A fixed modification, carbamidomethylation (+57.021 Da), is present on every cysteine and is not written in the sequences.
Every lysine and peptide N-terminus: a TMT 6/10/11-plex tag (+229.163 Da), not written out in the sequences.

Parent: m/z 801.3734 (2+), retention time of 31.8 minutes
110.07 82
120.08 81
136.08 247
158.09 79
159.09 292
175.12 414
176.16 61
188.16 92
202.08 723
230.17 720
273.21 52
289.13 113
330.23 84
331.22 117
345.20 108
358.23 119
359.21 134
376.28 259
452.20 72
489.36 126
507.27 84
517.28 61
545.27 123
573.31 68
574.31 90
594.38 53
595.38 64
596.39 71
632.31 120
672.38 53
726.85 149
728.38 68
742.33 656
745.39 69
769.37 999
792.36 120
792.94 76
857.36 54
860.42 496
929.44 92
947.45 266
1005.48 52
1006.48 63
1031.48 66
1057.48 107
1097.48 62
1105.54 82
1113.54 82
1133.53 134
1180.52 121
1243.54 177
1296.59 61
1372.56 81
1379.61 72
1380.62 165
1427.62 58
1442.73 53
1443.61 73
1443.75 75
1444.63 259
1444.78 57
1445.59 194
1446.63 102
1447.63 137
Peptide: EGETVN[Deamidated]SWFM[Oxidation]R, toss-up; else EGETVN[Deamidated]SW[Oxidation]FMR, toss-up
Too few site-determining ions to place the modification firmly.
Source protein: SusC/RagA family TonB-linked outer membrane protein (AOB46_22665, A0A0N1KQY3)
Precursor neutral mass: 1600.732 Da
Annotation, assuming the first:
y1 175.12
y5 742.33
y6 857.36
y8 1057.48
y10 1243.54
b1 359.21
b3 545.27
b5 745.39
b6 860.42
b7 947.45
b8 1133.53
b10 1427.62
y1-NH3 158.09
y3-NH3 452.20
b7-H2O 929.44
a1 331.22
a3 517.28
a8 1105.54
precursor-CH4SO(2+) 769.37
imm(F) 120.08
imm(W) 159.09
tag ion 230.17

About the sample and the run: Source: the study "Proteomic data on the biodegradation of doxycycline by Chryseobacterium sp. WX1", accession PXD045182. Sampled organism(s): Chryseobacterium sp. P567. Sample details: strain: WX1; material: cells; time: 24 h; medium: doxycycline degradation medium. The digestion used trypsin. Fragment spectra were generated by HCD and measured on Orbitrap Exploris 480.